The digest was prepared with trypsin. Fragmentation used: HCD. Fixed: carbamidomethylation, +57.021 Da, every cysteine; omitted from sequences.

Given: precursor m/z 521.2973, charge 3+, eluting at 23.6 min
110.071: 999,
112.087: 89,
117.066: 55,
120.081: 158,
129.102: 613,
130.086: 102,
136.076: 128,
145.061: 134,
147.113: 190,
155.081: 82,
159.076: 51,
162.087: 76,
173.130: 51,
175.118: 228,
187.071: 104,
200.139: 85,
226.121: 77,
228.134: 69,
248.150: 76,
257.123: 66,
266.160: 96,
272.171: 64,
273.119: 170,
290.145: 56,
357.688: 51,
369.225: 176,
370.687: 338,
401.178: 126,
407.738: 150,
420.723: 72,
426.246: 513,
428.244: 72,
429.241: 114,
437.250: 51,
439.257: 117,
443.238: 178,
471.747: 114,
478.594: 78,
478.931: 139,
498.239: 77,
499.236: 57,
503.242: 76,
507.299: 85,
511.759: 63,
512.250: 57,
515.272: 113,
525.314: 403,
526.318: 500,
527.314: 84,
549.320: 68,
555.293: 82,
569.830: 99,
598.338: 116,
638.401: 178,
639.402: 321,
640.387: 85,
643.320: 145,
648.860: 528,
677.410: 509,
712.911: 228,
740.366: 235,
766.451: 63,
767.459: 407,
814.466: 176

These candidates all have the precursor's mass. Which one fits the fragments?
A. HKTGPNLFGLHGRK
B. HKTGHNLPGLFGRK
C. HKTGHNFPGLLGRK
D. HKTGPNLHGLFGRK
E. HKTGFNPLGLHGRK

Select D (HKTGPNLHGLFGRK). b and y ions matched: 8 for A, 10 for B, 6 for C, 12 for D and 6 for E.

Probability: 90%
Peak identities: 110.071 is Imm-H; 112.087 is Imm-R-NH3; 120.081 is Imm-F; 129.102 is y1-H2O; 130.086 is y1-NH3; 147.113 is y1; 248.150 is b2-H2O; 266.160 is b2; 407.738 is y7++; 443.238 is b8++; 471.747 is b9++; 507.299 is y4; 569.830 is y10++; 598.338 is y11++; 648.860 is y12++; 677.410 is y6; 712.911 is y13++; 814.466 is y7
Probably mixed in: SGQQIVGPPR [z=2] - 145.061 is b2; 175.118 is y1; 272.171 is y2; 273.119 is b3; 369.225 is y3; 401.178 is b4; 426.246 is y4; 525.314 is y5; 638.401 is y6